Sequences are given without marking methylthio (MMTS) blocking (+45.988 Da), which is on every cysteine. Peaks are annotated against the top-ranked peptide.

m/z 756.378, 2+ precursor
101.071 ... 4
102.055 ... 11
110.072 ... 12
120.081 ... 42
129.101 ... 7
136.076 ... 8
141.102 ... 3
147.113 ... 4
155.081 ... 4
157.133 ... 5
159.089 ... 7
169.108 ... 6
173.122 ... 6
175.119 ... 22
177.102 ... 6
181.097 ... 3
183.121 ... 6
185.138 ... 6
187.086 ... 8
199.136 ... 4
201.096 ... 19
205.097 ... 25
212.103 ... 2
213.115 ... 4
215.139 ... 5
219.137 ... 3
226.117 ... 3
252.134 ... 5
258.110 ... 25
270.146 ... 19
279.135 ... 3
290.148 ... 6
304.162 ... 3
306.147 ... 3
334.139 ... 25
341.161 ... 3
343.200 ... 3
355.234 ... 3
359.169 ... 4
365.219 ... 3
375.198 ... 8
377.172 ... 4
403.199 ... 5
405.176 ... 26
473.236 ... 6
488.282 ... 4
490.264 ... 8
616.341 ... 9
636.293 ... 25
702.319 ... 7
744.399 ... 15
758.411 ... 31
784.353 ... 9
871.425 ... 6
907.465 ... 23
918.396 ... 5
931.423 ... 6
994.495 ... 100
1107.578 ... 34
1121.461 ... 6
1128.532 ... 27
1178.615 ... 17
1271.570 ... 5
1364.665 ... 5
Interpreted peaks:
| m/z | ion |
|---|---|
| 175.119 | y1 +R |
| 304.162 | y2 +E |
| 375.198 | y3 +A |
| 488.282 | y4 +L |
| 616.341 | y5 +Q |
| 744.399 | y6 +Q |
| 907.465 | y7 +Y |
| 994.495 | y8 +S |
| 1107.578 | y9 +I |
| 1178.615 | y10 +A |
| 205.097 | b2 +FG |
| 334.139 | b3 +E |
| 405.176 | b4 +A |
| 187.086 | b2-H2O |
| 177.102 | a2 |
| 306.147 | a3 |
| 258.110 | int(GEA) |
| 101.071 | imm(Q) |
| 102.055 | imm(E) |
| 120.081 | imm(F) |
| 136.076 | imm(Y) |
Rank 1: FGEAISYQQLAER (prob. 0.99)
Mods: none | Elemental formula: C67H102N18O22 | Calculated monoisotopic mass: 1510.7416 Da | Explained intensity: 57% | Species: Gallus gallus

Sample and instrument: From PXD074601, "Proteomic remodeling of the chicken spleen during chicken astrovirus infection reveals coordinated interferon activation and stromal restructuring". The biological material was derived from Gallus gallus. Conditions of this sample: strain: specific-pathogen-free White Leghorn; material: spleen; time: 4 days post-infection. The enzyme used for digestion was trypsin. Mass spectrometer used: Q Exactive.